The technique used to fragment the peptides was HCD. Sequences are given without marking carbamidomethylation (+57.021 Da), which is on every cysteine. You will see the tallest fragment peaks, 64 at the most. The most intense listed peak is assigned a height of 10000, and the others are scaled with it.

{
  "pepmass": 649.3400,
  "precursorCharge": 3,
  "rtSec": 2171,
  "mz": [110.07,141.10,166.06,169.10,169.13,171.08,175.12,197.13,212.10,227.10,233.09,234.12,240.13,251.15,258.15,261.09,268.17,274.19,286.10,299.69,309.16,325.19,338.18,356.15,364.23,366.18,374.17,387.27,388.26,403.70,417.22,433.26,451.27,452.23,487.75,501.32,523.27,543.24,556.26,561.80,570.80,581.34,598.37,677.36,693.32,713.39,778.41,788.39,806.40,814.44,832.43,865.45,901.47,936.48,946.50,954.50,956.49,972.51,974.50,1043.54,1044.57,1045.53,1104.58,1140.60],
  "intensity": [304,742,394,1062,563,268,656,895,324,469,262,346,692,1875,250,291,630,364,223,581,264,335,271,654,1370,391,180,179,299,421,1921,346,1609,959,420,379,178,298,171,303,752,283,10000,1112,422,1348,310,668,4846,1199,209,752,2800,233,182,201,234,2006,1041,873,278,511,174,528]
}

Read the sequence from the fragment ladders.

The precursor ion (m/z 649.3400, charge 3+) has a neutral mass of 1944.998 Da.

Here is the y series, read from the C-terminus and starting from water plus a proton (19.018):
y1 175.12: +156.10 = R
y2 274.19: +99.07 = V
y3 387.27: +113.08 = L/I
y4 501.32: +114.05 = N
y5 598.37: +97.05 = P
y6 713.39: +115.02 = D
y7 814.44: +101.05 = T
y8 901.47: +87.03 = S
y9 972.51: +71.04 = A
y10 1043.54: +71.03 = A
y11 1140.60: +97.06 = P
Going from the last y ion to the whole peptide (MH+): 805.41 = an unresolved gap

b series, reading in from the N-terminus, initial value a proton (1.007):
b2 251.15: +250.14 = a mass that would fit H + L/I
b3 364.23: +113.08 = L/I
b4 451.27: +87.04 = S
b6 677.36: +226.09 = a mass that would fit E + P
b7 806.40: +129.04 = E
b9 974.50: +168.10 = a mass that would fit A + P
b10 1045.53: +71.03 = A

Result: <250.14>LS<226.09>EPAASTDPNLVR, incomplete where a mass is shown. I and L are not distinguished.

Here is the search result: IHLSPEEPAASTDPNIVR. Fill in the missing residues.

250.14 Da is IH, whose residues add up to 250.143.
226.09 Da is PE, whose residues add up to 226.095.
Its calculated mass is 1944.991 Da, and the precursor gives 1944.998.

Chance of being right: 0.99
Peak assignments: 110.07 is imm. H, 141.10 is internal-PA-CO, 169.10 is internal-PA, 175.12 is y1, 212.10 is internal-PN, 227.10 is internal-PE, 240.13 is internal-PAA, 251.15 is b2, 274.19 is y2, 299.69 is y5++, 325.19 is internal-PNI, 338.18 is internal-HLS, 356.15 is internal-PEE, 364.23 is b3, 387.27 is y3, 403.70 is b7++, 433.26 is b4-H2O, 451.27 is b4, 452.23 is b8++, 487.75 is b9++, 501.32 is y4, 523.27 is b10++, 543.24 is internal-PAASTD, 561.80 is y11-H2O++, 570.80 is y11++, 581.34 is y5-NH3, 598.37 is y5, 677.36 is b6, 713.39 is y6, 778.41 is a7, 788.39 is b7-H2O, 806.40 is b7, 814.44 is y7, 901.47 is y8, 946.50 is a9, 954.50 is y9-H2O, 956.49 is b9-H2O, 972.51 is y9, 974.50 is b9, 1043.54 is y10, 1045.53 is b10, 1140.60 is y11